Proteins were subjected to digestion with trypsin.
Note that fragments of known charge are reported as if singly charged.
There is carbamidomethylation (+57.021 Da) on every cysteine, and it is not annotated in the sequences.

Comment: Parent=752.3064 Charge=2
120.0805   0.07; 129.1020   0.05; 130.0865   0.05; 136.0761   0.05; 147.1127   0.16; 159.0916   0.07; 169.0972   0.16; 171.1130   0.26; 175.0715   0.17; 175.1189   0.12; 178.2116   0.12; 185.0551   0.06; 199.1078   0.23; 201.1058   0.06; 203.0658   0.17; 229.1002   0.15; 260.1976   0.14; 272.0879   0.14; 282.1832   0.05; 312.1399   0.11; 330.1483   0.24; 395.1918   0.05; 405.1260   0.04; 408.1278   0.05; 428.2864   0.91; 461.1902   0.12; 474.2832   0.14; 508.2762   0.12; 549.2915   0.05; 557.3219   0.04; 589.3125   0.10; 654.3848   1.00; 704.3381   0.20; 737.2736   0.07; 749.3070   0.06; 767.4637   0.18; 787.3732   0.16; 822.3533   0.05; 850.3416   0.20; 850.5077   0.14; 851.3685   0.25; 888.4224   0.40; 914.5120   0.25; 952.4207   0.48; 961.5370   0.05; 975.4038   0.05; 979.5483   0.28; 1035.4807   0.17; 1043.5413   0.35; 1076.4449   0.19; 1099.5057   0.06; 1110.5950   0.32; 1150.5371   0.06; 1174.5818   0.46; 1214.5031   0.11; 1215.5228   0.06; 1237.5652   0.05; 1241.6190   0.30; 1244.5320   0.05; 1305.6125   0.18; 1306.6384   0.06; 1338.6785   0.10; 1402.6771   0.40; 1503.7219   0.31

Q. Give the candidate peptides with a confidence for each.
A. DSSDFTM(ox)DDWIR
Probability correct: 99%

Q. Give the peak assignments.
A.
120.0805  imm F
159.0916  imm W
175.0715  a2
175.1189  y1
185.0551  b2-18
203.0658  b2
272.0879  b3-18
405.1260  b4
474.2832  y3
589.3125  y4
704.3381  y5
787.3732  y6-64
851.3685  y6
888.4224  y7-64
952.4207  y7
1099.5057  y8
1214.5031  y9

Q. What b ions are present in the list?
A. b2 and b4.

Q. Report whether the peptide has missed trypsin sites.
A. No missed sites.